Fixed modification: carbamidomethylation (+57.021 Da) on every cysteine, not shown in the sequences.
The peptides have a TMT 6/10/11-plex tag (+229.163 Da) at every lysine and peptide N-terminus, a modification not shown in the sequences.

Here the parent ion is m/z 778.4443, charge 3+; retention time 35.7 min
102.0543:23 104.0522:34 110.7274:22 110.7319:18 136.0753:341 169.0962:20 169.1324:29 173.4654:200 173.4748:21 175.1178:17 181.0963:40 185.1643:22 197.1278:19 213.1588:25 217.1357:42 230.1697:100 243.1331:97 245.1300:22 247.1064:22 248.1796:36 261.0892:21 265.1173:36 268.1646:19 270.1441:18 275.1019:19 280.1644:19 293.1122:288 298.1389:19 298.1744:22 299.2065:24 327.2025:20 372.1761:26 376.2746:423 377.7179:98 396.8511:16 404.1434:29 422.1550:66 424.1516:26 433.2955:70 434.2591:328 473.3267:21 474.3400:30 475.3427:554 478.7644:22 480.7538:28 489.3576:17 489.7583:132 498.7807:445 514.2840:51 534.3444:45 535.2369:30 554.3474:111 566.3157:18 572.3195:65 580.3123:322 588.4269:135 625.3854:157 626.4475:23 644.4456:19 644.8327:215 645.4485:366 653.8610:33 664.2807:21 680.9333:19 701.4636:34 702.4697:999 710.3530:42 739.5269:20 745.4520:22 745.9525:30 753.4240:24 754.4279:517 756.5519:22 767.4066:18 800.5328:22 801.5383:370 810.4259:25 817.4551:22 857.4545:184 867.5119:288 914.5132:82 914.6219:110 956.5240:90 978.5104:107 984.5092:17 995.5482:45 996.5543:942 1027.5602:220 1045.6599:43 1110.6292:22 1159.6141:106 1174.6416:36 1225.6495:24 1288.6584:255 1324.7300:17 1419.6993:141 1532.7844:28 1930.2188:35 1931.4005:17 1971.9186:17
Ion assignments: y5 at 702.4697, b8 at 996.5543, y2 at 475.3427, b6 at 754.4279, y1 at 376.2746, y6 at 801.5383, y4 at 645.4485, immonium Y at 136.0753, internal EY at 293.1122, b7 at 867.5119, b10 at 1288.6584, b5 at 625.3854, b11 at 1419.6993, y3 at 588.4269, b4 at 554.3474, y7 at 914.6219, b9 at 1159.6141, cleaved tag at 230.1697, internal EL at 243.1331, internal EYE at 422.1550, y8 at 1045.6599, internal ML-28 at 217.1357, internal EY-28 at 265.1173, immonium M at 104.0522, internal ELEY at 535.2369, internal EYE-18 at 404.1434, internal PV-28 at 169.1324, b12 at 1532.7844, internal YEM at 424.1516, internal ELE at 372.1761, internal LV at 213.1588, immonium E at 102.0543, internal LV-28 at 185.1643, internal ML at 245.1300, internal EM at 261.0892, internal LVGG at 327.2025, internal PV at 197.1278, internal EY-18 at 275.1019, internal PVA at 268.1646
Top hit: AGPVAELEYEMLVGGIVK - very high
Precursor error: -0.3 ppm
Cleavages seen: 14 of 17
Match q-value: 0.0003
From protein: TBP-associated factor 6 (CTHT_0027640, G0S770)
Position in protein: 401-418
Species: Chaetomium thermophilum
Neutral mass: 2332.311 Da
Order taken from the database: A1-V4

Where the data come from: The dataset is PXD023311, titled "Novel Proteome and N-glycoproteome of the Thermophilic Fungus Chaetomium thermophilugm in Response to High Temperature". organism=Thermochaetoides thermophila. Sample details: strain: CGMCC 3.17990; material: mycelium; medium: CCM medium; time: 3 days growth; temperature: 30, 50 and 55 °C mixed in one TMT set; fraction: 4. The proteins had been digested by trypsin. For these measurements the instrument was Q Exactive Plus and fragmentation was done by HCD.